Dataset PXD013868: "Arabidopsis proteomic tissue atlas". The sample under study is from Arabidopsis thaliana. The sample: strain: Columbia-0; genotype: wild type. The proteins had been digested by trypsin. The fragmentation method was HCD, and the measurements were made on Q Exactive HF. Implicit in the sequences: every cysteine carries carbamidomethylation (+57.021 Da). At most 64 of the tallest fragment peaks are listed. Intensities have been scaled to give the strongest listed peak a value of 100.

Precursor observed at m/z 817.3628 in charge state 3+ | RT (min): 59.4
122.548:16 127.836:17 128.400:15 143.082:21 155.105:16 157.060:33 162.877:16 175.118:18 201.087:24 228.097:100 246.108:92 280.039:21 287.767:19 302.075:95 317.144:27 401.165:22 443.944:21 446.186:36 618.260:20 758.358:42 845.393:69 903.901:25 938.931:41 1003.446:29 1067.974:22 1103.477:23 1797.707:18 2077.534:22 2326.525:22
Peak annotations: 143.082 -> internal AA | 157.060 -> b2-H2O | 175.118 -> y1 | 201.087 -> internal AE | 228.097 -> b3-H2O | 246.108 -> b3 | 317.144 -> b4 | 401.165 -> internal AAEE | 446.186 -> b5 | 758.358 -> y6 | 845.393 -> y7
Best candidate: SSAAEEASQSEDLSNVSPDHFSR
Confidence: 90%
PTMs: none; Formula: C99H152N30O43; Calculated monoisotopic mass: 2449.0630 Da; Precursor mass error: +1.5 ppm; Intensity explained: 51%; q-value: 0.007; Stretches of unproven order: S1-A3, E6-V16, P18-S22